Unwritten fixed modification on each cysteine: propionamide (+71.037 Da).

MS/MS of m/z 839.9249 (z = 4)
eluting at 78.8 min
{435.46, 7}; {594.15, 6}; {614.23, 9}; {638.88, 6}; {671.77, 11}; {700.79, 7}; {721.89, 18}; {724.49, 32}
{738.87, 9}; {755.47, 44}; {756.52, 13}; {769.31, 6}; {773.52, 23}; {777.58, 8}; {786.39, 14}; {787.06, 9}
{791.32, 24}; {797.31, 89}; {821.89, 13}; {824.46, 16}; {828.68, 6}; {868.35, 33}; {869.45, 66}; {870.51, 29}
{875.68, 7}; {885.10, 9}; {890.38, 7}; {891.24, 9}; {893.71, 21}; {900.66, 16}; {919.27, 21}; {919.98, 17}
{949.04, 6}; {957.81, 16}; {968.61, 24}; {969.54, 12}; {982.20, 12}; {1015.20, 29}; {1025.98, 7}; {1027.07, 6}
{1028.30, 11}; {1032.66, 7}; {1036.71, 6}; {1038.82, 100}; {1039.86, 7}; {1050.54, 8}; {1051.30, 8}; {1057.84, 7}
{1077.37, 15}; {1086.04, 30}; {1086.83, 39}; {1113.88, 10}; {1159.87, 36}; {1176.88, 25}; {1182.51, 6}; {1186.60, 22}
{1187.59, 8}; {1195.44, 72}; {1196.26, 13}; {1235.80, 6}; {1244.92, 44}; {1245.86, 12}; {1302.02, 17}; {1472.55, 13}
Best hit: ALVM[Oxidation]KPIDTQLDTELDNWAFAVNPDEVAPK
Est. probability: 0.99
Modifications: oxidation on M4 | Molecular formula: C150H234N36O49S | Bond coverage: 13 of 29 | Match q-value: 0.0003 | Organism: Clostridioides difficile | Order not shown by the fragments: A1-I7, D8-L11, L15-D16, N17-W18, P24-E26, V27-K30
Matched peaks: 435.46 y8^2+; 594.15 y11^2+; 614.23 b11^2+; 671.77 b12^2+; 721.89 b13^2+; 755.47 y7; 756.52 y7 13C; 769.31 b7; 786.39 b14^2+; 869.45 y8; 870.51 y8 13C; 893.71 y16^2+; 900.66 b16^2+; 957.81 b17^2+ or y17^2+; 968.61 y9; 969.54 y9 13C; 1050.54 b18^2+; 1086.04 b19^2+; 1159.87 b20^2+; 1186.60 y11 or y21^2+; 1195.44 b21^2+; 1235.80 b22-H2O^2+; 1244.92 b22^2+; 1302.02 b23^2+; 1472.55 b26^2+

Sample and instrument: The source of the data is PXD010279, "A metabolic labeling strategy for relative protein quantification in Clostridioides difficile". Sample organism: Clostridioides difficile 630. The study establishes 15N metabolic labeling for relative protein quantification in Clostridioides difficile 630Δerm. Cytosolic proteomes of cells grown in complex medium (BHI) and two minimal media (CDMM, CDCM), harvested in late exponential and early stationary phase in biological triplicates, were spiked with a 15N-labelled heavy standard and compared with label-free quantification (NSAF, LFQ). Cytosolic protein from sonicated cells, 14N sample mixed 1:1 with 15N heavy standard, SDS-PAGE with 10 gel slices, in-gel trypsin digestion, iRT peptides; nanoLC C18 80 min gradient, LTQ Orbitrap Velos Pro, top-20 DDA. The sample: strain: 630Δerm; material: cells; extract: cytosolic protein fraction; medium: brain heart infusion (BHI) complex medium; time: late exponential phase; internal standard: 15N-labelled cells grown on 15N-CDCM. The digesting enzyme was trypsin. Spectra from LTQ Orbitrap Velos, fragmentation method CID. Fragment masses are of low resolution, good to about 0.5 m/z.